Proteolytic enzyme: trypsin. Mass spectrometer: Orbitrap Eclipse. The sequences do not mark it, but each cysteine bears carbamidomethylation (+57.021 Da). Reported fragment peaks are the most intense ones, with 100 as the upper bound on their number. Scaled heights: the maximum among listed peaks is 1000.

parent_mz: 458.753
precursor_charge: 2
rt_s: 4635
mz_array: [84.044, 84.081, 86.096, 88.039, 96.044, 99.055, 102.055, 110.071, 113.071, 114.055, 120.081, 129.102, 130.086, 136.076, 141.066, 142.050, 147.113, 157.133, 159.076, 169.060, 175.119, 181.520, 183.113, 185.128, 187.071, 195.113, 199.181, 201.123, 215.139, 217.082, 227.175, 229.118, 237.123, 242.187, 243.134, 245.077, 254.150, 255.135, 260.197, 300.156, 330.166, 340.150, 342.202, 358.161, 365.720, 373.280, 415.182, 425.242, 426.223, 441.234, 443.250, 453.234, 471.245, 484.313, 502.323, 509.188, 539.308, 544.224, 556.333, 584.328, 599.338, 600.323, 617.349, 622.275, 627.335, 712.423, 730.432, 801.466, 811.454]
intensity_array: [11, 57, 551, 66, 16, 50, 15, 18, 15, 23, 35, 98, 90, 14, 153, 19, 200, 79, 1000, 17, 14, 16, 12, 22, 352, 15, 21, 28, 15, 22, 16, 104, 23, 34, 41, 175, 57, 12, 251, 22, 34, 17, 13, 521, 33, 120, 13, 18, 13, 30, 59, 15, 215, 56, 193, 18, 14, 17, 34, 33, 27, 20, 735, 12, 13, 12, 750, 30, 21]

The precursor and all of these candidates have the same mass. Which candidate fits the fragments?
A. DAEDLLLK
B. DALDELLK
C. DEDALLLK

B, i.e. DALDELLK. Per candidate, the matched b and y ions number 8 for A, 12 for B and 6 for C.

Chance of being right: 0.99
Peak labels: 147.113 = y1 | 260.197 = y2 | 373.280 = y3 | 502.323 = y4 | 617.349 = y5 | 730.432 = y6 | 365.720 = y6++ | 801.466 = y7 | 187.071 = b2 | 300.156 = b3 | 415.182 = b4 | 544.224 = b5 | 129.102 = y1-H2O | 130.086 = y1-NH3 | 242.187 = y2-H2O | 484.313 = y4-H2O | 599.338 = y5-H2O | 600.323 = y5-NH3 | 712.423 = y6-H2O | 169.060 = b2-H2O | 88.039 = a1 | 159.076 = a2 | 157.133 = internal AL-CO | 185.128 = internal AL | 199.181 = internal LL-CO | 201.123 = internal LD-CO | 215.139 = internal EL-CO | 217.082 = internal DE-CO | 227.175 = internal LL | 229.118 = internal LD | 243.134 = internal EL | 245.077 = internal DE | 340.150 = internal LDE-H2O | 358.161 = internal LDE | 471.245 = internal LDEL | 84.044 = imm(E-H2O) | 84.081 = imm(K-NH3) | 86.096 = imm(L/I) | 102.055 = imm(E)